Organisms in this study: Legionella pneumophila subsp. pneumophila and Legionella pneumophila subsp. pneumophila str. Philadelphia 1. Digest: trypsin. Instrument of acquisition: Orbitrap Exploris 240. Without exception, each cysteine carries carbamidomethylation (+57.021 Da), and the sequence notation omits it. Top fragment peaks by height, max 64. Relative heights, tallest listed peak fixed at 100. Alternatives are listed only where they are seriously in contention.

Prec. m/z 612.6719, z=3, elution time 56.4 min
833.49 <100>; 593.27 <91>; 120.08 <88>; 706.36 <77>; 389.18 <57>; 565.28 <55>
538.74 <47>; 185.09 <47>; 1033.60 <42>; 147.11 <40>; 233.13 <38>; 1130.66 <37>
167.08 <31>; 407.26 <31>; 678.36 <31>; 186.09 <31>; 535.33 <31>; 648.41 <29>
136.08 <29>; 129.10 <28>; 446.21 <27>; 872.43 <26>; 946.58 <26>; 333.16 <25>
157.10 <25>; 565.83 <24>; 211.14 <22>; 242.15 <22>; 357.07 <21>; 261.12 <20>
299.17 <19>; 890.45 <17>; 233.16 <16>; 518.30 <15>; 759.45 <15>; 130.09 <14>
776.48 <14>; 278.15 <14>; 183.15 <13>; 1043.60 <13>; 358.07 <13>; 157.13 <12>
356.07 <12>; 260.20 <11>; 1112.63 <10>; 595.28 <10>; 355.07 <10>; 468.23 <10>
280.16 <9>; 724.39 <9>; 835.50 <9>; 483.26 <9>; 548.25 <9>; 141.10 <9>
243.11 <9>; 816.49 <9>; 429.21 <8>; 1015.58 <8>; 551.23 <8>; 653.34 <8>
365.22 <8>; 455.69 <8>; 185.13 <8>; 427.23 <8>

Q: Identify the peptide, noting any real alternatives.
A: PYQGFIPSIGQLQFLK, probability 99%

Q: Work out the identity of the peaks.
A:
ion	m/z
Imm-F	120.08
y1-H2O	129.10
y1-NH3	130.09
Imm-Y	136.08
y1	147.11
PS-CO internal	157.10
PS-H2O internal	167.08
IP-CO internal	183.15
PS internal	185.09
QG internal	186.09
IP internal	211.14
a2	233.13
QL internal	242.15
b2-H2O	243.11
y2	260.20
b2	261.12
IGQ internal	299.17
QGF internal	333.16
b3	389.18
y3	407.26
GQLQ internal	427.23
b4	446.21
y4-NH3	518.30
y4	535.33
a5	565.28
y10(2+)	565.83
b5	593.27
y5	648.41
a6	678.36
b6	706.36
y6-NH3	759.45
y6	776.48
y7	833.49
b8-H2O	872.43
b8	890.45
y8	946.58
y9-H2O	1015.58
y9	1033.60
y10-H2O	1112.63
y10	1130.66

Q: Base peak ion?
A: m/z 833.49 is identified as y7, representing the last 7 residues (GQLQFLK), charge 1+.

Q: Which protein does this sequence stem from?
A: Biotin carboxylase (lpg1829, Q5ZUG9, Legionella pneumophila), residues 367 to 382.